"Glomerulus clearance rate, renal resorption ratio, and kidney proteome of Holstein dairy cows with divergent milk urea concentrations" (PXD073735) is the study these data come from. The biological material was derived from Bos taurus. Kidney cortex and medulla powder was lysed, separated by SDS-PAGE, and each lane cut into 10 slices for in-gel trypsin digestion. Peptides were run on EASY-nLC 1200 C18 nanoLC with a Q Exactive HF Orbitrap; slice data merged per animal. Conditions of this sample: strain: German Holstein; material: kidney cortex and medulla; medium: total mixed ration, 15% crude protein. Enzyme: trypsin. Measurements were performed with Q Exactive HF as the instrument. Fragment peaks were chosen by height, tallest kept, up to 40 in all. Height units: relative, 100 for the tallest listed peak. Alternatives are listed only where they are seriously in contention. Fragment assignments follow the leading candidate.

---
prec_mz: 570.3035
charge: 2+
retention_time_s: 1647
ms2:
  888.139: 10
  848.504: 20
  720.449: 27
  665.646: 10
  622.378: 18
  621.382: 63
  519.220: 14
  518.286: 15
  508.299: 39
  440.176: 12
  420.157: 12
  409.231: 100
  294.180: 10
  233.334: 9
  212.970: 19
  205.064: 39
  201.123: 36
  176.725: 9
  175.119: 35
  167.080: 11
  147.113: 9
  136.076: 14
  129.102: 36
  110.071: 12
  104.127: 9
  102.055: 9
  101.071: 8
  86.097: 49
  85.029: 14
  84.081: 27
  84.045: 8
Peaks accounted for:
y1 +R 175.119
y3 +PH 409.231
y4 +V 508.299
y5 +I 621.382
y6 +V 720.449
y7 +Q 848.504
b2 +M[Oxidation]G 205.064
b4 +SQ 420.157
b5 +V 519.220
Imm-Q-NH3 84.045
Imm-L/I 86.097
Imm-Q 101.071
Imm-H 110.071
What it could be:
1. M[Oxidation]GSQVIVPHR (0.99)
Modified residues: oxidation on M1 | Mass error: +0.6 ppm | Intensity explained: 61% | Protein match: NADH dehydrogenase [ubiquinone] 1 alpha subcomplex subunit 9, mitochondrial (NDUFA9, P34943) | Position in protein: 76-85 | Protein's organism: Bos taurus | Measured neutral mass: 1138.592 Da | Stretches of unproven order: M1-G2, P8-H9